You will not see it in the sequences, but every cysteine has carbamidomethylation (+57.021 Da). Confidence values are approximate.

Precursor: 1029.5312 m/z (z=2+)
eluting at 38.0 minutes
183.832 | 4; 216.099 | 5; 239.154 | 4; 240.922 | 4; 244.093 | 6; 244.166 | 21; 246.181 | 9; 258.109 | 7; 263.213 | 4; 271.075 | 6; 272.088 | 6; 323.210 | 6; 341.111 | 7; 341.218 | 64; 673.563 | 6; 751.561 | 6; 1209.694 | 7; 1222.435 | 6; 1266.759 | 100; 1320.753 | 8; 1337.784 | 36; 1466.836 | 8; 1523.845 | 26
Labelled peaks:
int(SAG): 216.099
y(2): 246.181
int(AGE): 258.109
b(3)-H2O: 272.088
y(13): 1266.759
y(14)-NH3: 1320.753
y(14): 1337.784
y(15): 1466.836
y(16): 1523.845
Plausible peptides:
1. DSSSSAGEAPGSGIRPVSGIVK [0.60]
Observed mass: 2057.048 Da

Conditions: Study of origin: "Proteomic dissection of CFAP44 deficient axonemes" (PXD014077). The specimen is from Leishmania mexicana MHOM/GT/2001/U1103. Conditions of this sample: strain: MHOM/GT/2001/U1103 Cas9 T7; material: flagellar skeletons (axonemes) of promastigotes; genotype: parental (Cas9 T7); extract: detergent- and salt-insoluble flagellar skeleton fraction. Proteolysis was carried out with trypsin. The measurements used Q Exactive as the mass spectrometer and HCD for fragmentation.